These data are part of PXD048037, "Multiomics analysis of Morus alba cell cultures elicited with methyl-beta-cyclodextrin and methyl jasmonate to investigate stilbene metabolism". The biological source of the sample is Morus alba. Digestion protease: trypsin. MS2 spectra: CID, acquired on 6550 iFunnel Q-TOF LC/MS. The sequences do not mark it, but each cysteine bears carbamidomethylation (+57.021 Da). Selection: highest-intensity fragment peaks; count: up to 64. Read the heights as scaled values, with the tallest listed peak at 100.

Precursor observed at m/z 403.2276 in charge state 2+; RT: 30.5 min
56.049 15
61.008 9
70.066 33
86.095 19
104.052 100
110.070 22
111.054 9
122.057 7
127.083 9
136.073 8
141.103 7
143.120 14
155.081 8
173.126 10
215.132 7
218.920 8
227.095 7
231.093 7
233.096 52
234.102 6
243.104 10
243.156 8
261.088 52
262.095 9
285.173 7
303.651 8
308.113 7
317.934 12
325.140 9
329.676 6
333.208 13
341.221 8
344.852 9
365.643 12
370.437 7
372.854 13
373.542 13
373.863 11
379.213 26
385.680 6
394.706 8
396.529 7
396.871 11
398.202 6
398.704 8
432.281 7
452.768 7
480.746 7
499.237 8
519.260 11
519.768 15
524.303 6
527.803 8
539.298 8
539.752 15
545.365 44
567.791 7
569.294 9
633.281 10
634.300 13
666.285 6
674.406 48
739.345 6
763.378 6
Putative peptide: MEIVVSK (95%)
Modified residues: none | Molecular formula: C35H64N8O11S | Bonds covered: 4 of 6 | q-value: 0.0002 | From protein: Nitrogen regulatory protein P-II-like protein (L484_018783, W9R4B9) | Location: 140-146
Fragment matches: 104.052 is Imm-M | 261.088 is b2 | 233.096 is a2 | 674.406 is y6 | 545.365 is y5 | 86.095 is Imm-L/I | 333.208 is y3 | 432.281 is y4